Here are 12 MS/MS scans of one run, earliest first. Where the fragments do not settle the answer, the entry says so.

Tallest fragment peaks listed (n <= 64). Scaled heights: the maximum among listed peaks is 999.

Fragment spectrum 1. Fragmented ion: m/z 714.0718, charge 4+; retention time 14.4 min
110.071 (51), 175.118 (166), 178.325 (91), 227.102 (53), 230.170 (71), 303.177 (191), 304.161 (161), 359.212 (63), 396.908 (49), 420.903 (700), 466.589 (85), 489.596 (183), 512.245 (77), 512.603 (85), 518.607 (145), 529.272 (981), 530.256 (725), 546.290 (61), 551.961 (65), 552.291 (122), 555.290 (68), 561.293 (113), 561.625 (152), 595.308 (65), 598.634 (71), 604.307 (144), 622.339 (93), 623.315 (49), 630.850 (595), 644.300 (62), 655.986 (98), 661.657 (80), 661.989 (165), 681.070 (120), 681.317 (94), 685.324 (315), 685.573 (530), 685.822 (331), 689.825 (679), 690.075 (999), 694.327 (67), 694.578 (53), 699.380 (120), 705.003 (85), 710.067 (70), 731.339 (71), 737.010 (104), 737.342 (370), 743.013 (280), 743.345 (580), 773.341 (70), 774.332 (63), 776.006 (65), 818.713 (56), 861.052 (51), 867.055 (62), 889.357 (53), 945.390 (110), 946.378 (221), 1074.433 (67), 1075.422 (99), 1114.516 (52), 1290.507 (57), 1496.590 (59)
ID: (tmt)-ESRK(tmt)EGDHS(ph)SQEGDEDPEQR
Confidence: low, 50%
Alternatives: (tmt)-ESRK(tmt)EGDHSS(ph)QEGDEDPEQR (low, 50%)
Peak labels, taking the likeliest candidate: 175.118 is y1 | 303.177 is y2 | 529.272 is y4 | 644.300 is y5 | 773.341 is y6 | 945.390 is y8 | 1074.433 is y9 | 359.212 is b1 | 630.850 is b7++ | 420.903 is b7+++ | 699.380 is b8++ | 466.589 is b8+++ | 512.245 is y4-NH3 | 622.339 is b7-NH3++ | 110.071 is immonium H | 230.170 is tag ion

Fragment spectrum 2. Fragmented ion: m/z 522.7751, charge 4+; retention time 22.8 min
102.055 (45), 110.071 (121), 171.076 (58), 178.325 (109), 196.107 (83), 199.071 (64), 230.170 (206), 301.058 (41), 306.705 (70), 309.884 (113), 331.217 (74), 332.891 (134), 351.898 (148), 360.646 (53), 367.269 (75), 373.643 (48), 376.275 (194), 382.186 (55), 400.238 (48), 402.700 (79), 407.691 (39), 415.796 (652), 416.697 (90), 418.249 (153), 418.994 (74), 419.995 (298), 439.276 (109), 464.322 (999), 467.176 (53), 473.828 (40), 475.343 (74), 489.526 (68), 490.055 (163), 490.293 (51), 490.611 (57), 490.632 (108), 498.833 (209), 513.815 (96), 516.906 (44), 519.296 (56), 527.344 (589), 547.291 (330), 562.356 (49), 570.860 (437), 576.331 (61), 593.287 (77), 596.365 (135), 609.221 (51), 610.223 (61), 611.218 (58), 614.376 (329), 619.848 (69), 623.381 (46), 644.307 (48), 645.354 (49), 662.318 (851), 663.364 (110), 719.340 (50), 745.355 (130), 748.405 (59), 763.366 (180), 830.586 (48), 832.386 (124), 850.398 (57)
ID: (tmt)-TSEDTSSGS(ph)PPK(tmt)K(tmt)
Confidence: very high, 99%
Theoretical neutral mass: 2087.0756 Da; Order not fixed by the main ion series: G8-S9
Peak labels: 376.275 is y1 | 367.269 is y2++ | 830.586 is y3 | 415.796 is y3++ | 464.322 is y4++ | 309.884 is y4+++ | 576.331 is y6++ | 619.848 is y7++ | 663.364 is y8++ | 331.217 is b1 | 418.249 is b2 | 547.291 is b3 | 662.318 is b4 | 763.366 is b5 | 850.398 is b6 | 498.833 is y5-H3PO4++ | 527.344 is y6-H3PO4++ | 570.860 is y7-H3PO4++ | 614.376 is y8-H3PO4++ | 400.238 is b2-H2O | 644.307 is b4-H2O | 745.355 is b5-H2O | 832.386 is b6-H2O | 519.296 is a3 | 102.055 is immonium E | 230.170 is tag ion

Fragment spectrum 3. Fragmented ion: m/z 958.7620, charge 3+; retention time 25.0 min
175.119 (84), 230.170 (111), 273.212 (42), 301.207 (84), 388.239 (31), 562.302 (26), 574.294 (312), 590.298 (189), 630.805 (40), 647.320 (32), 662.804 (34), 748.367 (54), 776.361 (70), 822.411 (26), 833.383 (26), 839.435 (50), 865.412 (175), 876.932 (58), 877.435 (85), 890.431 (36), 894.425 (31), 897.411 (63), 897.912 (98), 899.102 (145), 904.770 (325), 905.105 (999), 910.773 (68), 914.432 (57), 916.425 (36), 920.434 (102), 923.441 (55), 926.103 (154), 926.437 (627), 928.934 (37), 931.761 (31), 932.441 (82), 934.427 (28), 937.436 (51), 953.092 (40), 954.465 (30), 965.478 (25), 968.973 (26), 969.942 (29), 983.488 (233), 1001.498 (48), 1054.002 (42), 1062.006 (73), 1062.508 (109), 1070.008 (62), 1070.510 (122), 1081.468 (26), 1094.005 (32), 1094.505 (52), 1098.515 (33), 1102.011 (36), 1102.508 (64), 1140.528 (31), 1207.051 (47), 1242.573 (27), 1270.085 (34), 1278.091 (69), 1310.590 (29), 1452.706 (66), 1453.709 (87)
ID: (tmt)-ASSDGEGTM(ox)SRPASVDGSPVS(ph)PSTNR
Confidence: high, 90%
Alternatives: (tmt)-ASSDGEGTM(ox)SRPASVDGS(ph)PVSPSTNR (very low, 5%)
Theoretical neutral mass: 2873.2702 Da; Order not fixed by the main ion series: S3-D4, S10-R11, P12-D16, G17-S21, P22-N25
Peak labels, taking the likeliest candidate: 175.119 is y1 | 574.294 is y5 | 301.207 is b1 | 388.239 is b2 | 590.298 is b4 | 647.320 is b5 | 776.361 is b6 | 833.383 is b7 | 934.427 is b8 | 1081.468 is b9 | 662.804 is b11++ | 897.411 is b16++ | 839.435 is y8-H3PO4 | 983.488 is y10-H3PO4 | 1098.515 is y11-H3PO4 | 1452.706 is y15-H3PO4 | 1094.005 is y22-H3PO4++ | 916.425 is b8-H2O | 1102.011 is b21-H3PO4++ | 273.212 is a1 | 562.302 is a4 | 748.367 is a6 | 926.103 is parent-H3PO4+++ | 937.436 is parent-CH4SO+++ | 953.092 is parent-NH3+++ | 230.170 is tag ion | 897.912 is b16++ 13C | 1094.505 is y22-H3PO4++ 13C | 1102.508 is b21-H3PO4++ 13C | 1453.709 is y15-H3PO4 13C

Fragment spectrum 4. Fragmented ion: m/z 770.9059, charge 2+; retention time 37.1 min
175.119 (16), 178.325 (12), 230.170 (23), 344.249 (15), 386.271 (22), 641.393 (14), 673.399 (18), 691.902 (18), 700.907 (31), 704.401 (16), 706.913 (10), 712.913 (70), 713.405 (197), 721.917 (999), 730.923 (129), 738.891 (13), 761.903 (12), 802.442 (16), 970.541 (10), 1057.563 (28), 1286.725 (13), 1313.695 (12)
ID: (tmt)-RS(ph)VSELSLQGR
Confidence: low, 50%
Alternatives: (tmt)-RSVS(ph)ELSLQGR (low, 45%)
Peak labels, taking the likeliest candidate: 175.119 is y1 | 673.399 is y6 | 802.442 is y7 | 386.271 is b1 | 1057.563 is y10-H3PO4 | 641.393 is b4-H3PO4 | 970.541 is b7-H3PO4 | 721.917 is parent-H3PO4++ | 761.903 is parent-H2O++ | 230.170 is tag ion

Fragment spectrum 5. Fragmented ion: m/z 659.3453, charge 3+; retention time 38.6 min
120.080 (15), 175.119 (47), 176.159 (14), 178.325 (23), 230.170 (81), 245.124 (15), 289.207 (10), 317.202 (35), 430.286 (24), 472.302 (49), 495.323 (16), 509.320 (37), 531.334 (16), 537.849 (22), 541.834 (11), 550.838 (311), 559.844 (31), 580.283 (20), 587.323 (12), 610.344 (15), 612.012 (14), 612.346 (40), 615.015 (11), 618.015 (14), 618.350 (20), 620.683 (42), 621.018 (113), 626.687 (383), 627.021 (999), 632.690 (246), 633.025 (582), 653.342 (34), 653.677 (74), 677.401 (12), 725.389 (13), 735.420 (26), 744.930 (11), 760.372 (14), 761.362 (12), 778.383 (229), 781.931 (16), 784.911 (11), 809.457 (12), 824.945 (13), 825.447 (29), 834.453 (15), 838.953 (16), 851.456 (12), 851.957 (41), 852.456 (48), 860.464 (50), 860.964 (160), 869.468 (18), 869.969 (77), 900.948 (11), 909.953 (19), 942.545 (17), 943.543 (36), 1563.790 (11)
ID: (tmt)-SLTEK(tmt)T(ph)PTGNFSR
Confidence: very high, 99%
Theoretical neutral mass: 1975.0182 Da; Order not fixed by the main ion series: E4-K5, P7-T8, G9-S12
Peak labels: 175.119 is y1 | 580.283 is y5 | 778.383 is y7 | 317.202 is b1 | 430.286 is b2 | 531.334 is b3 | 509.320 is b5++ | 245.124 is y2-NH3 | 760.372 is y7-H2O | 761.362 is y7-NH3 | 550.838 is b6-H3PO4++ | 735.420 is b10-H3PO4++ | 289.207 is a1 | 626.687 is parent-H3PO4+++ | 653.342 is parent-H2O+++ | 653.677 is parent-NH3+++ | 120.080 is immonium F | 230.170 is tag ion

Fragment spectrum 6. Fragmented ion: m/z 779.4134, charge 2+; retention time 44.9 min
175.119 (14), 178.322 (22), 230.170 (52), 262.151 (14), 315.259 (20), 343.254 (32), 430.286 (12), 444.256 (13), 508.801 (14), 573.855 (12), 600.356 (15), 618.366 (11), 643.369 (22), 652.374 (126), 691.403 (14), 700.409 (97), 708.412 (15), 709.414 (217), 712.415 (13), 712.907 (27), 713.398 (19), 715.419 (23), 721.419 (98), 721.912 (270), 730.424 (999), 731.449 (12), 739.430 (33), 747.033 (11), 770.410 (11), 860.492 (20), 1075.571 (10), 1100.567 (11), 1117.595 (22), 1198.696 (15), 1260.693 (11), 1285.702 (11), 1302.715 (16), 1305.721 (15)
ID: (tmt)-LSSTLERLS(ph)SR
Confidence: high, 95%
Theoretical neutral mass: 1556.8126 Da; Order not fixed by the main ion series: S3-T4, L8-S9
Peak labels: 175.119 is y1 | 262.151 is y2 | 343.254 is b1 | 430.286 is b2 | 618.366 is b4 | 731.449 is b5 | 860.492 is b6 | 508.801 is b7++ | 444.256 is y4-H3PO4 | 1117.595 is y10-H3PO4 | 600.356 is b4-H2O | 1198.696 is b9-H3PO4 | 643.369 is b10-H3PO4++ | 315.259 is a1 | 730.424 is parent-H3PO4++ | 770.410 is parent-H2O++ | 230.170 is tag ion

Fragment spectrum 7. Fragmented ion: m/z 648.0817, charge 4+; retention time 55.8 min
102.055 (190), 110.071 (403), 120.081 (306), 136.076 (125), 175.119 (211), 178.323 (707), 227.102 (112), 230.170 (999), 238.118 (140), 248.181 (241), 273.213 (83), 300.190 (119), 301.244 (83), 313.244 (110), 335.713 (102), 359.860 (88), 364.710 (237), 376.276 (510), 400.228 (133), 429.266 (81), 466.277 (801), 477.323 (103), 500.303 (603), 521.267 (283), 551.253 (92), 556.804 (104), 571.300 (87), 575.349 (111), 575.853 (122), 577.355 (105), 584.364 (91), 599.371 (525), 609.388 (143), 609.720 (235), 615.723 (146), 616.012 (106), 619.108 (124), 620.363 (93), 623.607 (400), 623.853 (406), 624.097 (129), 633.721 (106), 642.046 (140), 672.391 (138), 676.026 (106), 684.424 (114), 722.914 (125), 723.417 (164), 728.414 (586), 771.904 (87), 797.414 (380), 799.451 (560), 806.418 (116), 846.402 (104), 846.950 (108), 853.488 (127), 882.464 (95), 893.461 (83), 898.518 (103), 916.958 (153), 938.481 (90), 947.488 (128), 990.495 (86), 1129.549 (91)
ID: (tmt)-AAGAVEAVC(mmts)TGHTGK(tmt)VS(ph)PPPR
Confidence: moderate, 80%
Alternatives: (tmt)-AAGAVEAVC(mmts)TGHT(ph)GK(tmt)VSPPPR (very low, 20%)
Peak labels, taking the likeliest candidate: 175.119 is y1 | 466.277 is y4 | 771.904 is y12++ | 846.402 is y13++ | 429.266 is b3 | 500.303 is b4 | 599.371 is b5 | 728.414 is b6 | 799.451 is b7 | 898.518 is b8 | 575.349 is y9-H3PO4++ | 672.391 is y11-H3PO4++ | 722.914 is y12-H3PO4++ | 797.414 is y13-H3PO4++ | 846.950 is y14-H3PO4++ | 882.464 is y15-H3PO4++ | 273.213 is a1 | 102.055 is immonium E | 110.071 is immonium H | 230.170 is tag ion | 575.853 is y9-H3PO4++ 13C | 723.417 is y12-H3PO4++ 13C

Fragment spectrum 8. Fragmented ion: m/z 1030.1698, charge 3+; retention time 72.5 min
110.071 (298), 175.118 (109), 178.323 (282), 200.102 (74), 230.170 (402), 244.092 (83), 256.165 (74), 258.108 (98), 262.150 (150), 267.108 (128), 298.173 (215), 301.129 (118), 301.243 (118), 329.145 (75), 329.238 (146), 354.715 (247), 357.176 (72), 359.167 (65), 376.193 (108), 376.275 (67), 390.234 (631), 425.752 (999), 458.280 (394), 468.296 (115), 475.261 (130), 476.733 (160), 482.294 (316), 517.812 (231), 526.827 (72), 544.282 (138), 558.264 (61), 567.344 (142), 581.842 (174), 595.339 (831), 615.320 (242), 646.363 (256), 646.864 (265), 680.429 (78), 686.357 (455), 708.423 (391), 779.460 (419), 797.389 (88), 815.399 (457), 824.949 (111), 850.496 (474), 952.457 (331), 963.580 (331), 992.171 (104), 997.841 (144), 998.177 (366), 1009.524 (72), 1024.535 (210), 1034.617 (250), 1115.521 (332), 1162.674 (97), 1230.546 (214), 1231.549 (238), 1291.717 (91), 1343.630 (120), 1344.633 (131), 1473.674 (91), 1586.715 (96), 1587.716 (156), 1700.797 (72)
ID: (tmt)-VEHIAALAQELNELDYHEAAS(ph)VNSR
Confidence: very high, 99%
Theoretical neutral mass: 3087.4865 Da; Order not fixed by the main ion series: L11-S21
Peak labels: 175.118 is y1 | 262.150 is y2 | 376.193 is y3 | 475.261 is y4 | 329.238 is b1 | 458.280 is b2 | 595.339 is b3 | 298.173 is b3++ | 708.423 is b4 | 354.715 is b4++ | 779.460 is b5 | 390.234 is b5++ | 850.496 is b6 | 425.752 is b6++ | 963.580 is b7 | 482.294 is b7++ | 1034.617 is b8 | 517.812 is b8++ | 1162.674 is b9 | 581.842 is b9++ | 1291.717 is b10 | 646.363 is b10++ | 359.167 is y3-NH3 | 544.282 is y5-H3PO4 | 615.320 is y6-H3PO4 | 686.357 is y7-H3PO4 | 815.399 is y8-H3PO4 | 952.457 is y9-H3PO4 | 476.733 is y9-H3PO4++ | 1115.521 is y10-H3PO4 | 558.264 is y10-H3PO4++ | 1230.546 is y11-H3PO4 | 1343.630 is y12-H3PO4 | 1586.715 is y14-H3PO4 | 301.243 is a1 | 567.344 is a3 | 680.429 is a4 | 200.102 is int AQ | 244.092 is int NE | 256.165 is int IAA | 258.108 is int QE | 267.108 is int EH | 301.129 is int YH | 329.145 is int AQE | 357.176 is int ELN | 110.071 is immonium H | 230.170 is tag ion | 646.864 is b10++ 13C | 1231.549 is y11-H3PO4 13C | 1344.633 is y12-H3PO4 13C | 1587.716 is y14-H3PO4 13C

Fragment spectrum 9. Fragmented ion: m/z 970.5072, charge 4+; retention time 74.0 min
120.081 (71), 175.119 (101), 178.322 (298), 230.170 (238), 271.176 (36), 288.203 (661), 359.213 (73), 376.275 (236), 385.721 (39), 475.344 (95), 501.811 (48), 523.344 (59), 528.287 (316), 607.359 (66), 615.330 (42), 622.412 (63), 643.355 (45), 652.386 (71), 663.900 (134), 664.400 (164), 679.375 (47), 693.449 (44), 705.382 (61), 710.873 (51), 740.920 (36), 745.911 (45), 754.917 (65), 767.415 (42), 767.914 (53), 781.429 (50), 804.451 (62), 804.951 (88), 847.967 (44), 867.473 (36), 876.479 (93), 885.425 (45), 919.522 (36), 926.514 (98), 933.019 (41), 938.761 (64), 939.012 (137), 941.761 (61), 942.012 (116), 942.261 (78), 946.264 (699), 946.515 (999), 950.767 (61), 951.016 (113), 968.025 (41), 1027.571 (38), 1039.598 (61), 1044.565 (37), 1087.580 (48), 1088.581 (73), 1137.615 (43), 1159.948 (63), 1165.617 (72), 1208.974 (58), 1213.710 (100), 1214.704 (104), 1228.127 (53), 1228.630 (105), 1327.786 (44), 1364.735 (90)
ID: (tmt)-EVS(ph)SRPSTPGLSVVSGISATSEDIPNK(tmt)IEDLR
Confidence: low, 40%
Alternatives: (tmt)-EVSS(ph)RPSTPGLSVVSGISATSEDIPNK(tmt)IEDLR (very low, 25%); (tmt)-EVSSRPST(ph)PGLSVVSGISATSEDIPNK(tmt)IEDLR (very low, 20%); (tmt)-EVSSRPS(ph)TPGLSVVSGISATSEDIPNK(tmt)IEDLR (very low, 5%)
Peak labels, taking the likeliest candidate: 175.119 is y1 | 288.203 is y2 | 501.811 is y6++ | 1213.710 is y8 | 607.359 is y8++ | 663.900 is y9++ | 1087.580 is y18++ | 359.213 is b1 | 271.176 is y2-NH3 | 385.721 is b5-H3PO4++ | 528.287 is b8-H3PO4++ | 705.382 is b12-H3PO4++ | 754.917 is b13-H3PO4++ | 804.451 is b14-H3PO4++ | 847.967 is b15-H3PO4++ | 876.479 is b16-H3PO4++ | 933.019 is b17-H3PO4++ | 1228.127 is b23-H3PO4++ | 926.514 is int PNK(tmt)IED | 230.170 is tag ion | 664.400 is y9++ 13C | 804.951 is b14-H3PO4++ 13C | 1214.704 is y8 13C | 1228.630 is b23-H3PO4++ 13C

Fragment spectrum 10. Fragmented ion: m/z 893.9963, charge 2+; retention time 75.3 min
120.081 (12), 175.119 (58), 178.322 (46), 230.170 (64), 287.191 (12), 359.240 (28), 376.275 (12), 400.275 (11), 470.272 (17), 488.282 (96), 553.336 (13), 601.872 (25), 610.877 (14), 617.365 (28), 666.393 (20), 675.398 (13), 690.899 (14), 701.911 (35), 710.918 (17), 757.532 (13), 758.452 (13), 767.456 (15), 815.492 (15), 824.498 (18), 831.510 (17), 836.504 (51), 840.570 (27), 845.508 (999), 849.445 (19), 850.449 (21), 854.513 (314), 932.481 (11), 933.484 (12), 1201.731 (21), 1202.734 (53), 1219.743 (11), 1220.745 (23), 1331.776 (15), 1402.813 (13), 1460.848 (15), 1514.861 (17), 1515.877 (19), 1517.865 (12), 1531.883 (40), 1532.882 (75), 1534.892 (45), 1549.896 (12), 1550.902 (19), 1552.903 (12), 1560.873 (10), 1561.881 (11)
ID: (tmt)-GLK(tmt)T(ph)VFDEAIR
Confidence: high, 90%
Theoretical neutral mass: 1785.9796 Da; Order not fixed by the main ion series: V5-D7, A9-I10
Peak labels: 175.119 is y1 | 359.240 is y3 | 488.282 is y4 | 849.445 is y7 | 287.191 is b1 | 400.275 is b2 | 757.532 is b3 | 470.272 is y4-H2O | 932.481 is y8-H3PO4 | 1402.813 is y10-H3PO4 | 701.911 is y10-H3PO4++ | 840.570 is b4-H3PO4 | 1201.731 is b7-H3PO4 | 120.081 is immonium F | 230.170 is tag ion | 933.484 is y8-H3PO4 13C

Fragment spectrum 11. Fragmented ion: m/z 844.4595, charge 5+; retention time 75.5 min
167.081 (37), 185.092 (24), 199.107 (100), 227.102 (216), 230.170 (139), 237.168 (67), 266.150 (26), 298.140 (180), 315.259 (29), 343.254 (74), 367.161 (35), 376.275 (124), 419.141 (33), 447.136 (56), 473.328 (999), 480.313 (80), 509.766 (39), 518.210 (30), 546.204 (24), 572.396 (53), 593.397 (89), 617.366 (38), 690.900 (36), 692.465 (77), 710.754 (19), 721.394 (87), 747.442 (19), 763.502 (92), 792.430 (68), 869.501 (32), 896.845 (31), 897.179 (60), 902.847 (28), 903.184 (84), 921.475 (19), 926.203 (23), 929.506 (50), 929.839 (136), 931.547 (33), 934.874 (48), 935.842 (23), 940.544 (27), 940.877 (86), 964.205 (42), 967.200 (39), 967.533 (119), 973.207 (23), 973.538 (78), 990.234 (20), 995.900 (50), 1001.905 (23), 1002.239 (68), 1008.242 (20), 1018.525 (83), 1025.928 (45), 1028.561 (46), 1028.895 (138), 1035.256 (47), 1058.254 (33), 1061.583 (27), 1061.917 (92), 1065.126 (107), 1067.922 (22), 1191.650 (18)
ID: (tmt)-LHLVAPEELLSDRK(tmt)S(ph)PGPGPATLPSVPEAC(mmts)VPK(tmt)
Confidence: moderate, 65%
Alternatives: (tmt)-LHLVAPEELLS(ph)DRK(tmt)SPGPGPATLPSVPEAC(mmts)VPK(tmt) (very low, 15%)
Peak labels, taking the likeliest candidate: 376.275 is y1 | 473.328 is y2 | 237.168 is y2++ | 572.396 is y3 | 721.394 is y4 | 792.430 is y5 | 921.475 is y6 | 1018.525 is y7 | 509.766 is y7++ | 343.254 is b1 | 480.313 is b2 | 593.397 is b3 | 692.465 is b4 | 763.502 is b5 | 973.207 is b23+++ | 1065.126 is b15-H3PO4++ | 315.259 is a1 | 167.081 is int PS-H2O | 185.092 is int PS | 199.107 is int PE-CO | 227.102 is int PE | 298.140 is int APE | 447.136 is int PEAC(mmts) | 546.204 is int PEAC(mmts)V | 230.170 is tag ion

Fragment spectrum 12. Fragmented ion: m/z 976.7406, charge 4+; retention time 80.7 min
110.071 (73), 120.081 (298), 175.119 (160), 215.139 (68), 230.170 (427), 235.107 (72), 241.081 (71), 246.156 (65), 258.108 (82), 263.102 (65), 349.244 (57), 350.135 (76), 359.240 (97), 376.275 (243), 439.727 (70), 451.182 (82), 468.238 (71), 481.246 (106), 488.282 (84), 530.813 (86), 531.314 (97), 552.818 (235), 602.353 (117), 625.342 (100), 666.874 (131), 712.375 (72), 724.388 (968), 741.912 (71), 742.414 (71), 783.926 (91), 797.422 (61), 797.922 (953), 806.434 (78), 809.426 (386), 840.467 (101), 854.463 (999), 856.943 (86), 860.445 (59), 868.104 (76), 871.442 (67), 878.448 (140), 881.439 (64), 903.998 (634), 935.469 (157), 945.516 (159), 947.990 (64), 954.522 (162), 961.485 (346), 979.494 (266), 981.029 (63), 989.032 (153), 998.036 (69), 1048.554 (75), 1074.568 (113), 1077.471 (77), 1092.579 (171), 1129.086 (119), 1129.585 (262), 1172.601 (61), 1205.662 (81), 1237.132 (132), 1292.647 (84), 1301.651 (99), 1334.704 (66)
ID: (tmt)-TATEK(tmt)DVEDFIVTSFDSQELLTS(ph)PSHELAR
Confidence: very high, 99%
Theoretical neutral mass: 3902.9233 Da; Order not fixed by the main ion series: T1-D6, F15-D16, Q18-L21, T22-S23
Peak labels: 175.119 is y1 | 246.156 is y2 | 359.240 is y3 | 488.282 is y4 | 625.342 is y5 | 712.375 is y6 | 809.426 is y7 | 1077.471 is y9 | 552.818 is b6++ | 602.353 is b7++ | 666.874 is b8++ | 724.388 is b9++ | 797.922 is b10++ | 854.463 is b11++ | 903.998 is b12++ | 954.522 is b13++ | 998.036 is b14++ | 1129.086 is b16++ | 1172.601 is b17++ | 878.448 is y8-H3PO4 | 439.727 is y8-H3PO4++ | 979.494 is y9-H3PO4 | 1092.579 is y10-H3PO4 | 1205.662 is y11-H3PO4 | 1334.704 is y12-H3PO4 | 945.516 is b13-H2O++ | 989.032 is b14-H2O++ | 1292.647 is b19-NH3++ | 215.139 is int LT | 235.107 is int SF | 258.108 is int QE | 263.102 is int DF | 350.135 is int SFD | 451.182 is int TSFD | 110.071 is immonium H | 120.081 is immonium F | 230.170 is tag ion | 1129.585 is b16++ 13C

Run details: Sample from Mus musculus. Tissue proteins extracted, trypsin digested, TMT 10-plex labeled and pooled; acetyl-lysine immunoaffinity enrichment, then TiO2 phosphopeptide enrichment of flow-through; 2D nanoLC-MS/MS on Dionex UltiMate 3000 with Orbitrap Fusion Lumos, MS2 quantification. Recorded for this sample: strain: C57BL/6J; material: quadriceps muscle; extract: TiO2 phosphopeptide enrichment (acetyl-lysine flow-through); sex: female; mixed groups: young, aged, aged + Corylin, pooled reference. The proteins were cleaved with trypsin. Measured on Orbitrap Fusion Lumos.